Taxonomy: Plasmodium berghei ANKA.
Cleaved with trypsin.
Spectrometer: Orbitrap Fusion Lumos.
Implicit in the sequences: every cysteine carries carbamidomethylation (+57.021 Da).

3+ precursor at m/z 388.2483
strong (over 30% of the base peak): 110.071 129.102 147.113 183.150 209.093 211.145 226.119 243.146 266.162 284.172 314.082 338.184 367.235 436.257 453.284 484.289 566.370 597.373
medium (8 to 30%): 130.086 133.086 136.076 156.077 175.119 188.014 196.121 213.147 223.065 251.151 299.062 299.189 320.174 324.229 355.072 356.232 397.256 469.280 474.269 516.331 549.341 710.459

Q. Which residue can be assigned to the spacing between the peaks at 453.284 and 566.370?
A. The separation is 113.086, consistent with leucine or isoleucine (L/I) at residue mass 113.084.

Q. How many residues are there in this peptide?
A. Length: 10 residues.

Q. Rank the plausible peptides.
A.
  NKPIILSLHK (99%)

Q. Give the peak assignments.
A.
- 147.11: y_1
- 284.17: y_2
- 397.26: y_3
- 484.29: y_4
- 597.37: y_5
- 299.19: y_5++
- 710.46: y_6
- 243.15: b_2
- 453.28: b_4
- 566.37: b_5
- 129.10: y_1-H2O
- 130.09: y_1-NH3
- 266.16: y_2-H2O
- 516.33: y_9-NH3++
- 226.12: b_2-NH3
- 436.26: b_4-NH3
- 549.34: b_5-NH3
- 183.15: internal-PI-CO
- 211.15: internal-PI
- 251.15: internal-LH
- 320.17: internal-SLH-H2O
- 324.23: internal-PII
- 338.18: internal-SLH
- 110.07: imm(H)